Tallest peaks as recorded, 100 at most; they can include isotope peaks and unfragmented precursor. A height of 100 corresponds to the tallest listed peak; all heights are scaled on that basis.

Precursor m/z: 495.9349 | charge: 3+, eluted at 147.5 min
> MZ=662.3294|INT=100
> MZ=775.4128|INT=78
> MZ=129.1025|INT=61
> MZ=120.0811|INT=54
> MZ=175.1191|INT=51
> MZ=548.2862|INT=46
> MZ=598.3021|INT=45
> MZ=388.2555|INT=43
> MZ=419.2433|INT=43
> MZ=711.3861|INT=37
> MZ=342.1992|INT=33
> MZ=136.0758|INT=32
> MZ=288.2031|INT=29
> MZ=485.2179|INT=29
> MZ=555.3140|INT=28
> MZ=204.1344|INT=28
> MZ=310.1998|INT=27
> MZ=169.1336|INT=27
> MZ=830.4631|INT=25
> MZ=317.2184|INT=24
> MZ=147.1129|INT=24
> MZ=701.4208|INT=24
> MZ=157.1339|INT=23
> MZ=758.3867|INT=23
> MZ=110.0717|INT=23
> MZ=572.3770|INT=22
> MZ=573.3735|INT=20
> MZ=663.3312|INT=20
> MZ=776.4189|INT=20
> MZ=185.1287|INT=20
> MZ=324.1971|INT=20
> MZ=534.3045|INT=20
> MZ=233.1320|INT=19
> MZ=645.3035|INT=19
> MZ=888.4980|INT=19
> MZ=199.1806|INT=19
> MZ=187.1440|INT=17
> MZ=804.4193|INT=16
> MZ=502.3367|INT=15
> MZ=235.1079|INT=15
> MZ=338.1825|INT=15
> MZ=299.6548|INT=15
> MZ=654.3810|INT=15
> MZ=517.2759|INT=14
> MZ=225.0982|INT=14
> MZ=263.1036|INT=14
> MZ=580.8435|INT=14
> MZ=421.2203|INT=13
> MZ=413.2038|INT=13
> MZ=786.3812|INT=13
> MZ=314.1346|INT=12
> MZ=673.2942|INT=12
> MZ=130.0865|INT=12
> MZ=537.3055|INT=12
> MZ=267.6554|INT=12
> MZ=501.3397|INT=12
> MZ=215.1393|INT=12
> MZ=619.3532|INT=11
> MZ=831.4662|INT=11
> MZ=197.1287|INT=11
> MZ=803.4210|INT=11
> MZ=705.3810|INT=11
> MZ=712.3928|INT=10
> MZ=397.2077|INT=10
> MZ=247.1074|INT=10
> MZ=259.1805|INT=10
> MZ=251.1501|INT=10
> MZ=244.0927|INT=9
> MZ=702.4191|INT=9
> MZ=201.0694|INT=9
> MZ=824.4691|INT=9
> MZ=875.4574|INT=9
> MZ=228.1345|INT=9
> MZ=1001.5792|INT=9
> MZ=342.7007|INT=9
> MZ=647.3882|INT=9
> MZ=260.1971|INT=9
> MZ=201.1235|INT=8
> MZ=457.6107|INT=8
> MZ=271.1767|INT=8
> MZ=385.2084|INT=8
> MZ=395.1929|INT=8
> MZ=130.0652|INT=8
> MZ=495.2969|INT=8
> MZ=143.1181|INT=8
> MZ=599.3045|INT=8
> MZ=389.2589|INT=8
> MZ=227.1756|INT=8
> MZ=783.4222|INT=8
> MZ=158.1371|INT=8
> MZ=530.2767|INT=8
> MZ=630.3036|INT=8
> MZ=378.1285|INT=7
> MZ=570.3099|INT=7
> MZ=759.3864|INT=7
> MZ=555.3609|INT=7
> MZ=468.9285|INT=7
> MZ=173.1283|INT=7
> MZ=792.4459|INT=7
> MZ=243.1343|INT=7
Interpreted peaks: imm H (110.0717), y1 (175.1191), b2-CH4SO (197.1287), a2 (233.1320), y2-NH3 (271.1767), y2 (288.2031), b5²⁺ (299.6548), internal LSH (338.1825), y3 (419.2433), b4-CH4SO (421.2203), b4 (485.2179), y4-H2O (530.2767), b5-CH4SO (534.3045), y4 (548.2862), a5 (570.3099), b5 (598.3021), b5 iso1 (599.3045), y5-NH3 (645.3035), b6-CH4SO (647.3882), y5 (662.3294), y5 iso1 (663.3312), b6 (711.3861), b6 iso1 (712.3928), y6-NH3 (758.3867), y6-NH3 iso1 (759.3864), y6 (775.4128), y6 iso1 (776.4189), b7 (824.4691), y7 (888.4980), y8 (1001.5792)
Putative IDs:
#1 M[Oxidation]LSHLILNEMIR (0.99)
Elemental formula: C64H112N18O18S2
Monoisotopic mass: 1484.7843 Da
Precursor mass error: -1.0 ppm
Protein: Condensin complex subunit 1 (Cap-D2, Q9VAJ1)
Protein positions: 1135-1146
Taxon: Drosophila melanogaster
Residues whose order the peaks leave open: M1-H4

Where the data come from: In terms of species, the sample is from Drosophila melanogaster. Experimental condition: strain: S2R+; material: cells; genotype: control knockdown (lacZ dsRNA). Digestion: trypsin. Peptides were fragmented with HCD and the spectra were recorded on Q Exactive Plus.